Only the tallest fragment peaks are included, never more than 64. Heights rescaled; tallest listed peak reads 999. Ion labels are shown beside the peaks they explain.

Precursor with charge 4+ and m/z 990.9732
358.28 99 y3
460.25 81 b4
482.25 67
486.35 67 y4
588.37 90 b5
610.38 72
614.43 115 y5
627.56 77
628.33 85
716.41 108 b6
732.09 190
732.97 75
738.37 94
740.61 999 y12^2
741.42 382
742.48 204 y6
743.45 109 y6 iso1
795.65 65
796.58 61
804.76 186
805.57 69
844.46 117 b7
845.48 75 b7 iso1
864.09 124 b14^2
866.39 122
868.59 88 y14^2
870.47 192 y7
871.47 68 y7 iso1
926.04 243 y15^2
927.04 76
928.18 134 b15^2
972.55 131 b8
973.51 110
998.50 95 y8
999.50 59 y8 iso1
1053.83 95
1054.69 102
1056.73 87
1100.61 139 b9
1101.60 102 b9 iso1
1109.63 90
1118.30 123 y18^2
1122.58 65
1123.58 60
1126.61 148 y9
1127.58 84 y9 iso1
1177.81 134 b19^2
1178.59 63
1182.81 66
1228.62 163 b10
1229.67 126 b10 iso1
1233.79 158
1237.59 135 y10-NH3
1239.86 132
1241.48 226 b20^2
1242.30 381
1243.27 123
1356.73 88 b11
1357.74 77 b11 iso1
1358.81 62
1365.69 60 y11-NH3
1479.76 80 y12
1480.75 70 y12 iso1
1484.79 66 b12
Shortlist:
#1 FQALQQQQQQQQNQQQQN(+0.98)QQPQQQQQQQQNPK | doubtful
#2 FQALQQQQQQQQNQQQQNQ(+0.98)QPQQQQQQQQNPK | doubtful
#3 FQALQQQQQQQQNQQQQ(+0.98)NQQPQQQQQQQQNPK | doubtful
#4 FQALQQQQQQQQNQQQ(+0.98)QNQQPQQQQQQQQNPK | doubtful
The site of the modification is ambiguous.

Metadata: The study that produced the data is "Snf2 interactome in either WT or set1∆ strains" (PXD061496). In terms of species, the sample is from Saccharomyces cerevisiae. The sample: material: Snf2-GFP affinity purification; extract: GFP nanobody pull-down, in-gel trypsin digest. The protease used was trypsin. Tandem mass spectra were obtained on Orbitrap Fusion. The fragment scans are low resolution (about ±0.5 m/z).